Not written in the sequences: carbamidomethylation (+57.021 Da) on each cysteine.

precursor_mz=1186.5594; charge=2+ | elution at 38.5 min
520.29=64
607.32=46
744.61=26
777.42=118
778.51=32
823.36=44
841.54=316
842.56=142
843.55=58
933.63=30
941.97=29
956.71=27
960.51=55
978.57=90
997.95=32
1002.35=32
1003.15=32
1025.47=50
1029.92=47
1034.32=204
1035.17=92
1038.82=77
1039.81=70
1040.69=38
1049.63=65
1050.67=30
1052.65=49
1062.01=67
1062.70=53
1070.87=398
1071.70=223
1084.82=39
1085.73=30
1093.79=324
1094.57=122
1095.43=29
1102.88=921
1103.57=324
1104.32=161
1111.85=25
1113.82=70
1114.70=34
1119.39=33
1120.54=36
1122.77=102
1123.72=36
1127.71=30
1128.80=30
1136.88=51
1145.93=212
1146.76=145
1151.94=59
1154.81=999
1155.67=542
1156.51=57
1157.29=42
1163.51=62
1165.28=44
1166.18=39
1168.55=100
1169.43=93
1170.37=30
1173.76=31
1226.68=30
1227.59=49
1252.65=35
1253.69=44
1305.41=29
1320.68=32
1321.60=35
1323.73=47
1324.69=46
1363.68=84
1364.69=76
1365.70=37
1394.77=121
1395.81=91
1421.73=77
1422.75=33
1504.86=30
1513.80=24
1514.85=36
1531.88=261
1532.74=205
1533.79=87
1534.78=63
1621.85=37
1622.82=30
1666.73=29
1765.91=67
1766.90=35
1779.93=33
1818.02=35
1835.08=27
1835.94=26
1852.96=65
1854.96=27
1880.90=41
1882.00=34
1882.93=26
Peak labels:
520.29  y4
607.32  y5
744.61  y6
841.54  y7
842.56  y7 iso1
933.63  b9-H2O
960.51  y8-H2O
978.57  y8
1034.32  y19(2+)
1049.63  y9
1050.67  y9 iso1
1052.65  b10
1093.79  y20-H2O(2+)
1102.88  y20(2+)
1103.57  y10-NH3
1120.54  y10
1173.76  y11-H2O
1252.65  b12
1320.68  y12
1323.73  b13
1324.69  b13 iso1
1394.77  b14
1395.81  b14 iso1
1421.73  y13
1422.75  y13 iso1
1513.80  b15-H2O
1531.88  b15
1532.74  b15 iso1
1621.85  y15
1622.82  y15 iso1
1765.91  b17
1766.90  b17 iso1
1779.93  y17
1835.08  b18-H2O
1835.94  b18-H2O iso1
1852.96  b18
1880.90  y18
1882.00  y18 iso1
Top hit: APHWTSASLTEAAAHPHSPEM(ox)K (99%)
Elemental formula: C103H154N30O33S | Monoisotopic mass: 2371.1015 Da | Mass error: +1.1 ppm | Organism: Mus musculus | Precursor neutral mass: 2371.104 Da | Stretches of unproven order: A1-P2, S6-A7, S8-L9, E11-A12, P19-K22

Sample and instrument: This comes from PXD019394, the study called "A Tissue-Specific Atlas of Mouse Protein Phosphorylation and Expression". Taxon: Mus musculus. Sample details: run type: fraction series; material: brain; extract: whole proteome, in-gel tryptic digest; fraction: 2. The protease here was trypsin. The spectra come from LTQ Orbitrap, and fragmentation was by CID. Fragment masses are of low resolution, good to about 0.5 m/z.